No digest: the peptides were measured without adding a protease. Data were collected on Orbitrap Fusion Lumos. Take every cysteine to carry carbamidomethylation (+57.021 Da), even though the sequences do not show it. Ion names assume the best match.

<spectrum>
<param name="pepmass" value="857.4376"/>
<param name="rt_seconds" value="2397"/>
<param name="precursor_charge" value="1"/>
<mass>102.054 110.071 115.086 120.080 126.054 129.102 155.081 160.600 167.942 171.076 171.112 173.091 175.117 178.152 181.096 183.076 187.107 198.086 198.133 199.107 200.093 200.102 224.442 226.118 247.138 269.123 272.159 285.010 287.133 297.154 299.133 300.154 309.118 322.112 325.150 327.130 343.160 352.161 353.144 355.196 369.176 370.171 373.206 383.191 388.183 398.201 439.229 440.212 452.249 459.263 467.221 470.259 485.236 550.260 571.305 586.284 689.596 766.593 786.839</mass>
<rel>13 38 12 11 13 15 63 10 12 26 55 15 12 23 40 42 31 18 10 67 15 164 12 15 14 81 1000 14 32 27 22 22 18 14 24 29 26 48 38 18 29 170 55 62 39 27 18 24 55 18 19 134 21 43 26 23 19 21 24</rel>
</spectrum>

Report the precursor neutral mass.
856.430 Da [(m/z − 1.00728) × 1].

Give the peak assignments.
y3 272.159, y4 373.206, y5 470.259, y6 571.305, b2 200.102, b3 287.133, b4 388.183, b5 485.236, b6 586.284, y4-H2O 355.196, y5-H2O 452.249, b4-H2O 370.171, b5-H2O 467.221, PG internal 155.081, TP-CO internal 171.112, TP-H2O internal 181.096, TP internal 199.107, TPT internal 300.154

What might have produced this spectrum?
{"AQSTPTPGV": "near certain"}